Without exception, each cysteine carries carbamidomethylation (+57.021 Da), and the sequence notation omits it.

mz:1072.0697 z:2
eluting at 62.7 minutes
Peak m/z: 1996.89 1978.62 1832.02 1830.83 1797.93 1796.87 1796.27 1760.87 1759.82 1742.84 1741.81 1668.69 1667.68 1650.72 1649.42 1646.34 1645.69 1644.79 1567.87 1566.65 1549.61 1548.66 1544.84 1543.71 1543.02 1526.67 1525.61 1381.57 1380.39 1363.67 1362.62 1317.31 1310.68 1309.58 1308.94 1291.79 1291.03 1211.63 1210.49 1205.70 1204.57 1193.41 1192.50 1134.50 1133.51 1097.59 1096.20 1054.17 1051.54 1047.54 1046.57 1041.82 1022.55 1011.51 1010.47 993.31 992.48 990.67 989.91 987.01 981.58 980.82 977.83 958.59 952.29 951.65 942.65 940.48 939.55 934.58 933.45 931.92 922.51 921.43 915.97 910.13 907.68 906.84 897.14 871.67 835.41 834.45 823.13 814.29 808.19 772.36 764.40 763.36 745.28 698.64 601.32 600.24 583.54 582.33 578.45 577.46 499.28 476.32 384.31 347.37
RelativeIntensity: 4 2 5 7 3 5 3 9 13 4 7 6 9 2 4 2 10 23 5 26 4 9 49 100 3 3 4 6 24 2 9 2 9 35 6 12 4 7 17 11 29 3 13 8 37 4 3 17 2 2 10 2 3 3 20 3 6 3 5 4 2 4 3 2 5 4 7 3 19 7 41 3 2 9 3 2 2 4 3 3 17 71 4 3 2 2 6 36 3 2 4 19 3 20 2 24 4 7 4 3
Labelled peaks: 476.32 -> y4, 499.28 -> b6, 582.33 -> b7-H2O, 600.24 -> b7, 601.32 -> b7 13C, 745.28 -> y6-H2O, 763.36 -> y6, 764.40 -> y6 13C, 772.36 -> y14(2+), 834.45 -> y7, 835.41 -> y7 13C, 915.97 -> y17(2+), 921.43 -> b10-H2O, 922.51 -> b10-H2O 13C, 933.45 -> y8, 934.58 -> y8 13C, 939.55 -> b10, 940.48 -> b10 13C, 987.01 -> y19(2+), 992.48 -> b11-H2O, 993.31 -> b11-H2O 13C, 1010.47 -> b11, 1011.51 -> b11 13C, 1046.57 -> y9, 1047.54 -> y9 13C, 1097.59 -> b12, 1133.51 -> y10, 1134.50 -> y10 13C, 1192.50 -> b13-H2O, 1193.41 -> b13-H2O 13C, 1204.57 -> y11, 1205.70 -> y11 13C, 1210.49 -> b13, 1211.63 -> b13 13C, 1309.58 -> b14, 1310.68 -> b14 13C, 1362.62 -> b15-H2O, 1363.67 -> b15-H2O 13C, 1543.71 -> y14, 1544.84 -> y14 13C, 1548.66 -> b16-H2O, 1549.61 -> b16-H2O 13C, 1566.65 -> b16, 1644.79 -> y15, 1645.69 -> y15 13C, 1667.68 -> b17, 1668.69 -> b17 13C, 1741.81 -> y16-H2O, 1759.82 -> y16, 1760.87 -> y16 13C, 1796.87 -> b18, 1797.93 -> b18 13C, 1830.83 -> y17, 1832.02 -> y17 13C, 1996.89 -> b20
Top hit: GLAAADTPEIASLVAWTETVK
Confidence in the match: 0.99
Next best: none
Molecular formula: C96H155N23O32
Theoretical neutral mass: 2142.1208 Da
Explained intensity: 79%
Bonds covered: 15 of 20
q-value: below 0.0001
Observed mass: 2142.125 Da
Stretches of unproven order: G1-L2, P8-I10, T19-V20

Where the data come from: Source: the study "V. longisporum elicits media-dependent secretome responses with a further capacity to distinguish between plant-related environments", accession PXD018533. The biological source of the sample is Verticillium longisporum. Experimental condition: strain: Vl43; material: culture supernatant (exoproteome); medium: simulated xylem medium; time: 4 days in test medium after 4 days pre-culture. Digestion enzyme: trypsin. Precursors were fragmented using CID; instrument: LTQ Orbitrap Velos. Low-resolution MS/MS; allow 0.5 m/z on fragment masses.